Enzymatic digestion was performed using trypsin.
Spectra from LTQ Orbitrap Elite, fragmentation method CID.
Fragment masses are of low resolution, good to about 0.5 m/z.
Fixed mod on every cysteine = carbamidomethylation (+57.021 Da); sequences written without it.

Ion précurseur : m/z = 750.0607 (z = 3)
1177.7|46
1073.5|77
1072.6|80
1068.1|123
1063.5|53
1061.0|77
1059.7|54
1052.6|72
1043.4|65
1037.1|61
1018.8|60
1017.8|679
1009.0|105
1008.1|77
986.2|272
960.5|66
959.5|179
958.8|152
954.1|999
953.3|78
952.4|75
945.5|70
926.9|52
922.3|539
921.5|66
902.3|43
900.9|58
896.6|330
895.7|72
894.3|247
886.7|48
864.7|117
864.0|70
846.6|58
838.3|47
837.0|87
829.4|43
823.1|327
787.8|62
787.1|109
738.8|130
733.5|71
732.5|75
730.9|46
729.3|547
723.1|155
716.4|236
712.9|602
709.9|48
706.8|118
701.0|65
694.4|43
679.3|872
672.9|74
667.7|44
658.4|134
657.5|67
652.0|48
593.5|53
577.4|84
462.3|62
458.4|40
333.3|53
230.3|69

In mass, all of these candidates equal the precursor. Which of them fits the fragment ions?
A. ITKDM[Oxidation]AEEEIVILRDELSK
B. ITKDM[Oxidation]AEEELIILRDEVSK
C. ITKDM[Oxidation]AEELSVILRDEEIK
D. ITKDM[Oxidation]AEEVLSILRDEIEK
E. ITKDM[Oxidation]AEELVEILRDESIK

Option B, ITKDM[Oxidation]AEEELIILRDEVSK. Ion types: b and y; matched: 14 for A, 19 for B, 8 for C, 8 for D and 10 for E.

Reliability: 99%
Fragment matches:
- y3, 333.3
- y4, 462.3
- y5, 577.4
- y7, 846.6
- y8, 959.5
- y9, 1072.6
- y10^2, 593.5
- y13^2, 787.1
- y17^2, 1017.8
- y18^2, 1068.1
- b4, 458.4
- b9, 1063.5
- b15^2, 894.3
- b16^2, 958.8
- b17^2, 1008.1
- y6-17, 716.4
- y8 isotope, 960.5